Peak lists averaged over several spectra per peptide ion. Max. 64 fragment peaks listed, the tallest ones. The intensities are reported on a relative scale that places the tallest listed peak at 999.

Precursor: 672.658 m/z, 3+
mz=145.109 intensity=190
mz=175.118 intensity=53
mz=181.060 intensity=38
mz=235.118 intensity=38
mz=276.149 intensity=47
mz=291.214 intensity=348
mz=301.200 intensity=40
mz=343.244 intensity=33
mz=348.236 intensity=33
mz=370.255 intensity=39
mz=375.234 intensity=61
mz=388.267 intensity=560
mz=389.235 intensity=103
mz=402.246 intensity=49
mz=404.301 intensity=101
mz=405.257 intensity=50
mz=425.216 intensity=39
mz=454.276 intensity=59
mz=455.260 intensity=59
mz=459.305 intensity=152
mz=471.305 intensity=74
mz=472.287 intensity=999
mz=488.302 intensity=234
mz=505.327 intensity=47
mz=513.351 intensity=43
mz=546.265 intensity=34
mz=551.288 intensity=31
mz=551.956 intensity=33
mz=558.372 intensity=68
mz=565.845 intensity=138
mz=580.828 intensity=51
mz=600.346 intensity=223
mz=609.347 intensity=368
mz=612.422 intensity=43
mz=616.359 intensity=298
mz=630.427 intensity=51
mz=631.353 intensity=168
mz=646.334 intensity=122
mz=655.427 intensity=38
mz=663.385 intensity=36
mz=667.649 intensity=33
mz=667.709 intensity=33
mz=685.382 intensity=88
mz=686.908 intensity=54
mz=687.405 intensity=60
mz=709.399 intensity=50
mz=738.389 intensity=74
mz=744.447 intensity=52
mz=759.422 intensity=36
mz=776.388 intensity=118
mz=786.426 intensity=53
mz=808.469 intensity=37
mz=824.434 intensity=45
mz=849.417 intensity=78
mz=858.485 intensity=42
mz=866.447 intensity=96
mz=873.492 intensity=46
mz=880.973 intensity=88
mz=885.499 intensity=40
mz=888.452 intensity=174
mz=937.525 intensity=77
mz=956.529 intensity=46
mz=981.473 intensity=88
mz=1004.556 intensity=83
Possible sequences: {"[iTRAQ4plex]-MLVQC[Carbamidomethyl]MQDQEHPSIR": "confident, 99%"}
Modifications: an iTRAQ 4-plex tag on the N-terminus and carbamidomethylation on C5
Theoretical neutral mass: 2014.9509 Da
Matched intensity: 45%
Peak labels:
mz=145.109 intensity=190 annotation=whole tag
mz=175.118 intensity=53 annotation=y1
mz=181.060 intensity=38 annotation=none
mz=235.118 intensity=38 annotation=int. HP
mz=276.149 intensity=47 annotation=b1
mz=291.214 intensity=348 annotation=none
mz=301.200 intensity=40 annotation=none
mz=343.244 intensity=33 annotation=none
mz=348.236 intensity=33 annotation=none
mz=370.255 intensity=39 annotation=none
mz=375.234 intensity=61 annotation=y3
mz=388.267 intensity=560 annotation=none
mz=389.235 intensity=103 annotation=b2
mz=402.246 intensity=49 annotation=none
mz=404.301 intensity=101 annotation=none
mz=405.257 intensity=50 annotation=none
mz=425.216 intensity=39 annotation=y7-NH3²⁺
mz=454.276 intensity=59 annotation=y4-H2O
mz=455.260 intensity=59 annotation=y4-NH3
mz=459.305 intensity=152 annotation=none
mz=471.305 intensity=74 annotation=none
mz=472.287 intensity=999 annotation=y4
mz=488.302 intensity=234 annotation=b3
mz=505.327 intensity=47 annotation=none
mz=513.351 intensity=43 annotation=none
mz=546.265 intensity=34 annotation=y9-H2O²⁺
mz=551.288 intensity=31 annotation=none
mz=551.956 intensity=33 annotation=none
mz=558.372 intensity=68 annotation=none
mz=565.845 intensity=138 annotation=none
mz=580.828 intensity=51 annotation=none
mz=600.346 intensity=223 annotation=none
mz=609.347 intensity=368 annotation=y5
mz=612.422 intensity=43 annotation=none
mz=616.359 intensity=298 annotation=b4
mz=630.427 intensity=51 annotation=none
mz=631.353 intensity=168 annotation=none
mz=646.334 intensity=122 annotation=none
mz=655.427 intensity=38 annotation=none
mz=663.385 intensity=36 annotation=none
mz=667.649 intensity=33 annotation=none
mz=667.709 intensity=33 annotation=none
mz=685.382 intensity=88 annotation=none
mz=686.908 intensity=54 annotation=none
mz=687.405 intensity=60 annotation=none
mz=709.399 intensity=50 annotation=none
mz=738.389 intensity=74 annotation=y6
mz=744.447 intensity=52 annotation=none
mz=759.422 intensity=36 annotation=none
mz=776.388 intensity=118 annotation=b5
mz=786.426 intensity=53 annotation=none
mz=808.469 intensity=37 annotation=none
mz=824.434 intensity=45 annotation=none
mz=849.417 intensity=78 annotation=y7-NH3
mz=858.485 intensity=42 annotation=none
mz=866.447 intensity=96 annotation=y7
mz=873.492 intensity=46 annotation=none
mz=880.973 intensity=88 annotation=none
mz=885.499 intensity=40 annotation=none
mz=888.452 intensity=174 annotation=none
mz=937.525 intensity=77 annotation=none
mz=956.529 intensity=46 annotation=none
mz=981.473 intensity=88 annotation=y8
mz=1004.556 intensity=83 annotation=none

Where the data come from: organism=Plasmodium falciparum. Method used for fragmentation: HCD.